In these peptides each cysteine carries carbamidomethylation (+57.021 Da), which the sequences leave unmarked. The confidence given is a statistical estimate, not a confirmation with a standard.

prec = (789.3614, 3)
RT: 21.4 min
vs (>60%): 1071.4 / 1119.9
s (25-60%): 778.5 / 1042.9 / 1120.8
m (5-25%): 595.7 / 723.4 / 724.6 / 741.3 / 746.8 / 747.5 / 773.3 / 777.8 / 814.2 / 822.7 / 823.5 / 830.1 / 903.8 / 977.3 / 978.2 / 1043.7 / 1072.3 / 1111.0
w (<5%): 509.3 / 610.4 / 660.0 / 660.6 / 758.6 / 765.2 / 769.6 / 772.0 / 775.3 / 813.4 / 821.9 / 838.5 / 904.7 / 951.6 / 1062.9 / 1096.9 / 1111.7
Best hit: KPGMFFNPEESELDLTYGNR plus a sodium ion in place of a proton (+21.982 Da), site not determined
P(correct): 90%
From protein: Glucose-6-phosphate 1-dehydrogenase (G6PD, P11413)
Residues: 408-427
Species: Homo sapiens
Labelled peaks:
m/z 509.3: y4
m/z 610.4: y5
m/z 723.4: y6
m/z 838.5: y7
m/z 951.6: y8
m/z 660.0: y11++
m/z 773.3: y13++
m/z 830.1: y14++
m/z 903.8: y15++
m/z 977.3: y16++
m/z 1042.9: y17++
m/z 1071.4: y18++
m/z 1119.9: y19++
m/z 765.2: b13++
m/z 822.7: b14++
m/z 1096.9: b19++

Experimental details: Biological source: Homo sapiens. Recorded for this sample: strain: HEK293T; material: Flag-immunopurified G6PD from cells; genotype: G6PD site-specific acetyl-lysine K386; extract: in-gel trypsin digest of G6PD band. Digestion was done with trypsin. The peptide ions were fragmented by CID; the mass spectrometer was LTQ Orbitrap. Fragments were measured at unit resolution, so match them within 0.5 m/z.